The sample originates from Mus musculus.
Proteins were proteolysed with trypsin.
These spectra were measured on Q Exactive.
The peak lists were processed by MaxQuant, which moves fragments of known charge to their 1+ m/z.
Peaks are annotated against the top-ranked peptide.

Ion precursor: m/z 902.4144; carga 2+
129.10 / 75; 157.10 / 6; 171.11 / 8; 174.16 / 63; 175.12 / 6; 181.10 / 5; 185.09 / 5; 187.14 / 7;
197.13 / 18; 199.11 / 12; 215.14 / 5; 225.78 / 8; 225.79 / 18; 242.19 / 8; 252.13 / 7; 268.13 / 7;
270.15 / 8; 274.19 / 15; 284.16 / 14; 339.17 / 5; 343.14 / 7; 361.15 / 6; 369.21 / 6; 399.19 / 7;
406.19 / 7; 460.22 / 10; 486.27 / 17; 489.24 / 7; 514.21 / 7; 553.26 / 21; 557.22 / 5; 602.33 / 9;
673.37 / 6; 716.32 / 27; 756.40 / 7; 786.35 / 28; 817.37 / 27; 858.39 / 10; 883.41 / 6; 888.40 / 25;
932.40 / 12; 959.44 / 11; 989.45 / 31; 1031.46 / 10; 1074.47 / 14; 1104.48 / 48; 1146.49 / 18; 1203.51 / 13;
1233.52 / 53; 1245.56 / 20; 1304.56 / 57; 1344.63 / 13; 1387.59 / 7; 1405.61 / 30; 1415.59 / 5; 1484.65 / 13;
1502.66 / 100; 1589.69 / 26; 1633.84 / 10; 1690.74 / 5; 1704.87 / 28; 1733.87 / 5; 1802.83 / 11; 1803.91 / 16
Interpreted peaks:
175.12 y1 +R
274.19 y2 +V
486.27 y4 +PD
716.32 y6 +DD
932.40 y8 +SE
1031.46 y9 +V
1146.49 y10 +D
1245.56 y11 +V
1344.63 y12 +V
361.15 b3 +VTC(+57.02)
460.22 b4 +V
343.14 b3-H2O
Match: VTC(+57.02)VVVDVSEDDPDVR - 0.90
Modified residues: carbamidomethylation on C3
Chemical formula: C74H122N20O30S
Theoretical neutral mass: 1802.8356 Da
Source protein: MAb 110 heavy chain (HC, A0A0F7QZE4)
Species: Mus musculus
Precursor neutral mass: 1802.814 Da
Order not shown by the fragments: V1-C3, S9-E10, P13-D14